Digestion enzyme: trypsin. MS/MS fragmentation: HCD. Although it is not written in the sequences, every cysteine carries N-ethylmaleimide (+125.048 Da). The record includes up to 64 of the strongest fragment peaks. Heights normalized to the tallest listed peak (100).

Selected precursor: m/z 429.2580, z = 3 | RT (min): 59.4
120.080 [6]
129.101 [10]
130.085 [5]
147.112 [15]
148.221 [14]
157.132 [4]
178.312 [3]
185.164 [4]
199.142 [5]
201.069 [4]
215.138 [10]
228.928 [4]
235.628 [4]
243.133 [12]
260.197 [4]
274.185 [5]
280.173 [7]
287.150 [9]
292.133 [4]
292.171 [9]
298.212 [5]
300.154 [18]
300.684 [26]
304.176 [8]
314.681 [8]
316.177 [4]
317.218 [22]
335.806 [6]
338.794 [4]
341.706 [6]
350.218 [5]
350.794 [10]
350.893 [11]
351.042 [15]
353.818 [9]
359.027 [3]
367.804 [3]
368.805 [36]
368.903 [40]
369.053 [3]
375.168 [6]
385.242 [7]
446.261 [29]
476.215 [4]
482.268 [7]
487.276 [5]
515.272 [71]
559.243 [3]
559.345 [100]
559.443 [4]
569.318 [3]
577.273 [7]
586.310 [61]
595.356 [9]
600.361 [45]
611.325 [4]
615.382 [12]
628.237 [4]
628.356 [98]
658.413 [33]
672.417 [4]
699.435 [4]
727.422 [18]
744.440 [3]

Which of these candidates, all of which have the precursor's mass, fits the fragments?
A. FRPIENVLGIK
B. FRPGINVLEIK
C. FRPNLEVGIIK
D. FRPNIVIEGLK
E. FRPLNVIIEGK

(D)
Matched b and y ion counts: 4 for A, 3 for B, 7 for C, 12 for D and 9 for E.

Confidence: 0.99
Labelled peaks:
147.112 → y1 +K
260.197 → y2 +L
317.218 → y3 +G
446.261 → y4 +E
559.345 → y5 +I
280.173 → y5(2+)
658.413 → y6 +V
304.176 → b2 +FR
515.272 → b4 +PN
628.356 → b5 +I
314.681 → b5(2+)
727.422 → b6 +V
129.101 → y1-H2O
130.085 → y1-NH3
287.150 → b2-NH3
611.325 → b5-NH3
487.276 → a4
600.361 → a5
215.138 → int. IE-CO
243.133 → int. IE
300.154 → int. IEG
120.080 → immonium F